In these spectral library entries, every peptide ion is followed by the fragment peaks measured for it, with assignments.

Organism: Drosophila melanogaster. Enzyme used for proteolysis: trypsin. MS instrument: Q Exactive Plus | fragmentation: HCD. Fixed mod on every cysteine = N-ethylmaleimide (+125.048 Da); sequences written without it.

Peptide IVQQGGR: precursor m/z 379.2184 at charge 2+
57.07	58	?
60.05	143	?
63.68	284	?
63.68	61	?
69.07	44	?
70.07	281	?
72.08	221	V immonium
74.06	90	?
84.05	247	Q-17 immonium
84.08	364	?
86.10	999	L/I immonium
87.06	87	?
87.08	34	?
88.04	57	?
97.17	82	?
100.08	50	?
100.11	43	?
101.07	112	Q immonium
102.06	53	?
104.05	33	?
110.07	258	?
112.09	71	R-17 immonium
115.09	44	?
116.07	39	?
129.10	384	?
130.09	83	?
131.08	48	?
136.08	83	?
141.10	34	?
147.11	137	?
158.09	43	y_1-17
173.13	362	?
175.12	229	y_1
185.16	667	a_2
199.18	59	?
200.14	36	?
201.12	70	?
209.14	34	?
213.16	285	b_2
217.14	45	?
218.15	69	?
240.10	41	?
256.12	48	?
264.14	145	?
264.63	51	y_5-17^2+
266.96	54	?
273.14	99	y_5^2+
279.67	178	?
284.90	35	?
289.16	130	y_3
322.68	91	y_6^2+
341.18	46	?
370.21	45	?
393.19	45	?
417.22	185	y_4
527.27	66	?
528.25	126	y_5-17
532.31	40	?
545.28	539	y_5
558.32	199	?
587.34	40	?
644.35	150	y_6
703.69	35	?
743.96	32	?
Probability: 98%

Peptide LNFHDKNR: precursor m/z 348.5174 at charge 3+
84.05	159	?
84.08	305	K-17 immonium
86.10	999	L/I immonium
88.04	45	D immonium
89.07	28	?
97.17	36	?
97.17	37	?
101.07	81	?
102.06	55	?
104.05	28	?
107.05	42	?
110.07	173	H immonium
112.09	58	R-17 immonium
114.09	95	?
116.07	34	?
120.08	118	F immonium
129.07	48	?
129.10	33	?
129.10	390	?
130.09	131	?
136.08	97	?
143.08	41	?
147.11	179	?
158.09	31	y_1-17
171.11	31	?
175.12	237	y_1
180.08	65	?
185.13	32	?
195.08	44	?
197.13	39	?
208.07	38	?
222.02	55	?
225.10	49	?
234.12	48	?
239.11	31	?
240.10	63	?
253.88	76	?
254.87	176	?
254.89	34	?
258.14	36	?
272.88	140	?
274.19	37	?
276.16	28	?
332.49	70	?
335.18	188	y_5^2+
338.67	168	?
341.52	38	?
359.24	57	?
407.17	39	?
408.71	74	y_6^2+
417.26	36	y_3
423.24	37	?
437.25	29	?
448.70	31	?
457.22	117	y_7-17^2+
465.73	215	y_7^2+
467.23	139	?
471.21	28	?
480.26	31	?
487.30	35	?
500.24	87	?
532.28	76	y_4
551.36	50	?
669.34	48	y_5
Probability: 99%

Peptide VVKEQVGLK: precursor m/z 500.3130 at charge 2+
70.07	50	?
72.08	19	?
72.08	652	V immonium
72.08	18	?
74.06	24	?
79.97	18	?
84.05	29	E-18 immonium
84.08	221	K-17 immonium
86.10	217	L/I immonium
87.06	20	?
89.05	23	?
89.05	44	?
97.17	79	?
101.07	18	Q immonium
101.11	20	K immonium
102.06	29	E immonium
110.07	41	?
125.33	18	?
129.10	803	y_1-18
130.09	107	y_1-17
136.08	36	?
143.12	26	internal GL-28
147.11	199	y_1
158.09	19	?
171.11	32	internal GL
171.15	999	a_2
175.12	126	?
181.10	18	?
199.11	21	?
199.14	369	b_2
207.11	18	?
228.17	32	internal VK
240.13	35	internal KE-18
258.15	37	internal KE
260.20	28	y_2
270.18	28	internal VGL
286.15	25	?
307.14	22	?
314.18	36	?
317.22	76	y_3
392.73	164	y_7-17^2+
401.25	905	y_7^2+
416.29	45	y_4
427.26	17	b_8^2+
433.89	20	?
450.78	362	y_8^2+
456.28	47	b_4
468.75	23	?
488.36	20	?
491.31	22	p-18^2+
536.25	17	?
539.26	23	?
544.35	53	y_5
582.87	19	?
655.38	71	y_6-18
664.82	21	?
673.39	338	y_6
694.18	19	?
698.11	18	?
740.43	28	b_7
755.45	18	?
801.48	859	y_7
853.51	32	b_8
900.55	86	y_8
Probability: 99%